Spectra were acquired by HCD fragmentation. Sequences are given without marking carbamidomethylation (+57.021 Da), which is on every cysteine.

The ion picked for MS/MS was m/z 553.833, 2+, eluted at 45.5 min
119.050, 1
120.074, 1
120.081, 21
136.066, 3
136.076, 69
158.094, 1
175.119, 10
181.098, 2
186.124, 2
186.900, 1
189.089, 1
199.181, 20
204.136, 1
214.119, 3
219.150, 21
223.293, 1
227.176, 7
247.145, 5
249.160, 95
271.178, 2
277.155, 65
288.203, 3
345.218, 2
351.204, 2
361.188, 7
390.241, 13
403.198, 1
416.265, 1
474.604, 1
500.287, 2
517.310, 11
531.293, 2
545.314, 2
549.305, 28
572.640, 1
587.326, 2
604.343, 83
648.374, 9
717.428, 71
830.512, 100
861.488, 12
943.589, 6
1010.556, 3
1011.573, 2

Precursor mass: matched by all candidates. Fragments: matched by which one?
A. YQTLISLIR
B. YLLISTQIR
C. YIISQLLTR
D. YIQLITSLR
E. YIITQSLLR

Choose B, YLLISTQIR. Matched fragment ions of the b and y series: 3 for A, 10 for B, 6 for C, 5 for D and 7 for E.

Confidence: confident, 99%
Assignments:
  830.51 y7
  249.16 a2
  604.34 y5
  717.43 y6
  136.08 imm(Y)
  277.16 b2
  199.18 int. LL-CO
  390.24 b3
  517.31 y4
  175.12 y1
  227.18 int. LL
  943.59 y8
  288.20 y2
  500.29 y4-NH3
  271.18 y2-NH3
  416.27 y3
  189.09 int. ST
  158.09 y1-NH3